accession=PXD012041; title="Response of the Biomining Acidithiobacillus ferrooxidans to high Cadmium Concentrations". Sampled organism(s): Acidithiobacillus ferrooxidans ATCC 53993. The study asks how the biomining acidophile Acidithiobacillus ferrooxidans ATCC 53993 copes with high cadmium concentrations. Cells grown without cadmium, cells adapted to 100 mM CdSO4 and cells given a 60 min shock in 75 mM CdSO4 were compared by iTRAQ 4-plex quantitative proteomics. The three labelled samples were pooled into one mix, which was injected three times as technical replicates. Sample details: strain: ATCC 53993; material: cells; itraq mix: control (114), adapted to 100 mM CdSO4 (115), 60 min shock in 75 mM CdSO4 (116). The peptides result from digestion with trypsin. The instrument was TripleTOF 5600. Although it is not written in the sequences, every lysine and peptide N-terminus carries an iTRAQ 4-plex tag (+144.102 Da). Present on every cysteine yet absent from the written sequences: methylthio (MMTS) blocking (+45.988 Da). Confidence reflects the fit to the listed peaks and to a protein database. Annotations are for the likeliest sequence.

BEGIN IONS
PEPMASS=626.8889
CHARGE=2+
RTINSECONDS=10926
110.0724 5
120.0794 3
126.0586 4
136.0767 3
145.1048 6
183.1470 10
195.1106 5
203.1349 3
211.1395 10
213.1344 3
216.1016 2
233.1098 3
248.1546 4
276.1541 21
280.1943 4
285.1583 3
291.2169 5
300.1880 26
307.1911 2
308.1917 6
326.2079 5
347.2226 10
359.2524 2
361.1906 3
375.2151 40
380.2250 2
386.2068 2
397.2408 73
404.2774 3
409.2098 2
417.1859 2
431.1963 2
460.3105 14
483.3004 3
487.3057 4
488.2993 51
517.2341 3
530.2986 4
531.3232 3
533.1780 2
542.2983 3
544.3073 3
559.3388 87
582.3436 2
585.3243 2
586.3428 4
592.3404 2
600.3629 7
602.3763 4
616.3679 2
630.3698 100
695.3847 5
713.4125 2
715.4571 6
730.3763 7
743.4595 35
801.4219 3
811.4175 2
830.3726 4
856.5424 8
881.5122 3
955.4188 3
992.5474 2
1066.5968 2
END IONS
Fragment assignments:
ion	m/z
y2 +LA	203.1349
y3 +P	300.1880
y4 +P	397.2408
b1 +M	276.1541
b2 +V	375.2151
b3 +I	488.2993
b4 +A	559.3388
b5 +A	630.3698
b6 +L	743.4595
b7 +L	856.5424
a1	248.1546
a2	347.2226
a3	460.3105
a5	602.3763
a6	715.4571
internal PP	195.1106
Call: MVIAALLPPLA (secure, 99%)
Calculated monoisotopic mass: 1251.7747 Da | Error: -9.1 ppm | From protein: Xcc1710-like domain-containing protein (DN052_05885, A0A2W1KTJ0) | Precursor neutral mass: 1251.763 Da | Stretches of unproven order: L10-A11